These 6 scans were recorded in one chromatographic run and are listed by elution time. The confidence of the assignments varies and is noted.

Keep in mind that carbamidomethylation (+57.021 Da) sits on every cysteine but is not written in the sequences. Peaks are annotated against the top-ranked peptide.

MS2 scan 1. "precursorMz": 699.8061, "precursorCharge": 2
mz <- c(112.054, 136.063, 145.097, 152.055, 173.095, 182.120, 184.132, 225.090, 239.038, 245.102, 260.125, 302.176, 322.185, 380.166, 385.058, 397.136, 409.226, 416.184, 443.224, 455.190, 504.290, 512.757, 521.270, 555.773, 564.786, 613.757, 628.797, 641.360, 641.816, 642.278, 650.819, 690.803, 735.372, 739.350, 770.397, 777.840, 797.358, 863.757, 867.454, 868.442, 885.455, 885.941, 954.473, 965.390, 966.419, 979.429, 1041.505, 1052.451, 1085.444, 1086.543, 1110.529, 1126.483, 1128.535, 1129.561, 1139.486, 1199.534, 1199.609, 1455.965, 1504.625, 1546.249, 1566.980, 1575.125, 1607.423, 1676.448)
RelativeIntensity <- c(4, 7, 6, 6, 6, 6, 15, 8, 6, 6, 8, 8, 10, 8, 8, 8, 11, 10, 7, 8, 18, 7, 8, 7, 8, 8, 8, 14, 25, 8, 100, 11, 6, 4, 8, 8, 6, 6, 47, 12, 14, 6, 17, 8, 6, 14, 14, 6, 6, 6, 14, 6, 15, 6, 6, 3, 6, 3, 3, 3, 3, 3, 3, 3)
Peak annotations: 145.097 [a2+], 173.095 [b2+], 260.125 [b3+], 322.185 [y2+], 416.184 [b5-H2O+], 504.290 [y4-H3PO4+], 564.786 [y10-H3PO4++], 613.757 [y10++], 641.360 [y5-H3PO4+], 642.278 [b7-H2O+], 650.819 [prec-H3PO4++], 690.803 [prec-H2O++], 770.397 [y6-H3PO4+], 797.358 [b8+], 867.454 [y7-H3PO4+], 954.473 [y8-H3PO4+], 979.429 [b10-H3PO4+], 1041.505 [y9-H3PO4+], 1052.451 [y8+], 1128.535 [y10-H3PO4+], 1139.486 [y9+]
Putative peptide: TASSSPEHLS(+79.97)FR [75%]; TASSS(+79.97)PEHLSFR [20%]

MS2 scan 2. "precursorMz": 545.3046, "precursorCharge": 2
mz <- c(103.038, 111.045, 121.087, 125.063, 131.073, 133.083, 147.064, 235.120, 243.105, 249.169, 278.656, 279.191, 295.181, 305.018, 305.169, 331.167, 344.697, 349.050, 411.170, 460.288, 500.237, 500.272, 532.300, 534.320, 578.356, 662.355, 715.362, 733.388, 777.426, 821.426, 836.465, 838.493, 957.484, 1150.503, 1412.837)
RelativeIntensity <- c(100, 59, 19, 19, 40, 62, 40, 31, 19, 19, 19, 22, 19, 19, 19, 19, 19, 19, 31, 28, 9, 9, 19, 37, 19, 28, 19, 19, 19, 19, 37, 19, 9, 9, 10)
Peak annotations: no ion series assigned
Putative peptide: unknown

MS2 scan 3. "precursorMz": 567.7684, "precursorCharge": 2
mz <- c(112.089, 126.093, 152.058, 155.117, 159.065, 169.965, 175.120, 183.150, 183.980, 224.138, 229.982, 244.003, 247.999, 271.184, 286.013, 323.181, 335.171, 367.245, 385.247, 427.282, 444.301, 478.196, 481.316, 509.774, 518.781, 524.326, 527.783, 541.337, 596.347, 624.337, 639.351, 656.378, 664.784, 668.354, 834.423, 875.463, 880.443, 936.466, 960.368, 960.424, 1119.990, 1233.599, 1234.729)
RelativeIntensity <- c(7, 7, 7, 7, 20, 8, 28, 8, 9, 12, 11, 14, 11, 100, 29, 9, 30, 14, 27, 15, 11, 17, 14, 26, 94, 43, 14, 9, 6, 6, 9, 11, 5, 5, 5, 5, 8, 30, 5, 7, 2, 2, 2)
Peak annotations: 112.089 [immonium R-NH3], 175.120 [y1+], 271.184 [y4++], 367.245 [int(PIR)], 427.282 [y3-NH3+], 444.301 [y3+], 518.781 [prec-H3PO4++], 524.326 [y4-NH3+], 639.351 [y5-NH3+], 656.378 [y5+], 960.424 [b8+]
Putative peptide: (-17.03)-QS(+79.97)SLDPIRR [20%]; (-17.03)-QSS(+79.97)LDPIRR [15%]; something else [65%]

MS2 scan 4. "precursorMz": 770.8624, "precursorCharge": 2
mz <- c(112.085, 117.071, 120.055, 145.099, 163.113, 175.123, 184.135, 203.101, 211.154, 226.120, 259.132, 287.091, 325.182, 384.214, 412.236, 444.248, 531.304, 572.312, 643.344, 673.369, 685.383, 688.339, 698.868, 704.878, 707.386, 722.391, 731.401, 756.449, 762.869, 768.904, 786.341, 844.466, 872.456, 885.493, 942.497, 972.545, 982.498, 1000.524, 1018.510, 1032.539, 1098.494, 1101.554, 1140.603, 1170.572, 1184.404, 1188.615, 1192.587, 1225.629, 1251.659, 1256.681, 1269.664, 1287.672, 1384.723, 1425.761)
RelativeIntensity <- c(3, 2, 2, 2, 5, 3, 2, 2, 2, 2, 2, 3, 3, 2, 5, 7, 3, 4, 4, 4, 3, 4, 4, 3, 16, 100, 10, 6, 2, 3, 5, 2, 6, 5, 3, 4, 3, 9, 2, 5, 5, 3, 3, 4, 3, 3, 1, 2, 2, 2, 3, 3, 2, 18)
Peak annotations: no ion series assigned
Putative peptide: none found

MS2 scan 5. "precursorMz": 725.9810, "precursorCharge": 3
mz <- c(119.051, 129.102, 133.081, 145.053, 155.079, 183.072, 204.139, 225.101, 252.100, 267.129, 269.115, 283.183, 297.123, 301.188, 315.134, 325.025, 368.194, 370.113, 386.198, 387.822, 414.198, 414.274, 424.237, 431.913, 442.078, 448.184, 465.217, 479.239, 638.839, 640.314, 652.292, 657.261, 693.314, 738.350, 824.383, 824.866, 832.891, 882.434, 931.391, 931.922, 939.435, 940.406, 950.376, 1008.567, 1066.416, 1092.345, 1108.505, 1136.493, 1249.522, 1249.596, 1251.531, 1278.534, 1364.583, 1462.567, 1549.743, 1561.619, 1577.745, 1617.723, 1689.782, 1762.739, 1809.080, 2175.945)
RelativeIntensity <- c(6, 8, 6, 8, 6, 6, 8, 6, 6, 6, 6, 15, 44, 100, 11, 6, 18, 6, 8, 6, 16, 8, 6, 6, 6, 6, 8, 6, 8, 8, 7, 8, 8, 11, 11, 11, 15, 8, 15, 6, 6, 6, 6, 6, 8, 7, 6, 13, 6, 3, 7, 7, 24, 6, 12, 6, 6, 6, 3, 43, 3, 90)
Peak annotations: 129.102 [y1-H2O+], 297.123 [b3-H2O+], 301.188 [y3+], 315.134 [b3+], 414.198 [b4+], 414.274 [y4+], 652.292 [y11++], 693.314 [prec-H3PO4+++], 738.350 [y13++], 832.891 [y16-H3PO4++], 882.434 [y17-H3PO4++], 939.435 [y18-H3PO4++], 1549.743 [y15-H3PO4+], 1762.739 [y16+], 2175.945 [prec+]
Putative peptide: EANVDGDTAS(+79.97)QHEAAWLPGK [85%]; EANVDGDT(+79.97)ASQHEAAWLPGK [5%]
Modified residues: phosphorylation on S10; Error: -2.7 ppm; Explained intensity: 53%; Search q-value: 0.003

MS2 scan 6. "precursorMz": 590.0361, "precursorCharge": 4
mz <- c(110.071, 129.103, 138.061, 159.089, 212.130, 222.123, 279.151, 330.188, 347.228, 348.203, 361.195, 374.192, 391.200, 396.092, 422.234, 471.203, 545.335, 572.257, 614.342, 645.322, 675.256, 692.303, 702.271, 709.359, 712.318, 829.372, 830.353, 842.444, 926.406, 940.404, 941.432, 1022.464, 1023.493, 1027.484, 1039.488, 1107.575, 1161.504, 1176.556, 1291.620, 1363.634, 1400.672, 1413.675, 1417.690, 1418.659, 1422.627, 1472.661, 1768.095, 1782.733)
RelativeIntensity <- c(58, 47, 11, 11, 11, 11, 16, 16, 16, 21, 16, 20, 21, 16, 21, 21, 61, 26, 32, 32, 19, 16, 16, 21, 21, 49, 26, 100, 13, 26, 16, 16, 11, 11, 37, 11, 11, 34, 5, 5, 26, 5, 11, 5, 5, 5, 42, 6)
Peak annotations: 110.071 [immonium H], 129.103 [y1-H2O+], 159.089 [immonium W], 347.228 [y3+], 348.203 [int(HPL)], 391.200 [b3+], 545.335 [y5+], 614.342 [y6-H3PO4+], 645.322 [b10++], 692.303 [b5+], 709.359 [b11++], 712.318 [y6+], 829.372 [b6+], 842.444 [y8-H3PO4+], 926.406 [b7+], 940.404 [y8+], 1022.464 [b8-NH3+], 1039.488 [b8+], 1176.556 [b9+], 1400.672 [b11-NH3+], 1413.675 [y12-H2O+], 1417.690 [b11+]
Putative peptide: KFDWDHPLHLQPMS(+79.97)PTTVK [99%]
Modified residues: phosphorylation on S14; Error: +3.3 ppm; Explained intensity: 64%; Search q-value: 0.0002

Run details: In terms of species, the sample is from Arabidopsis thaliana. The study examines how the Raf-like kinases Raf36 and Raf22, which act downstream of SnRK2 kinases, shape abscisic acid (ABA) signalling in Arabidopsis. Phosphoproteomes of wild-type and raf22raf36-1 double mutant plants were compared to find proteins phosphorylated downstream of these kinases. The proteins were cleaved with trypsin. Analysis was carried out on TripleTOF 5600.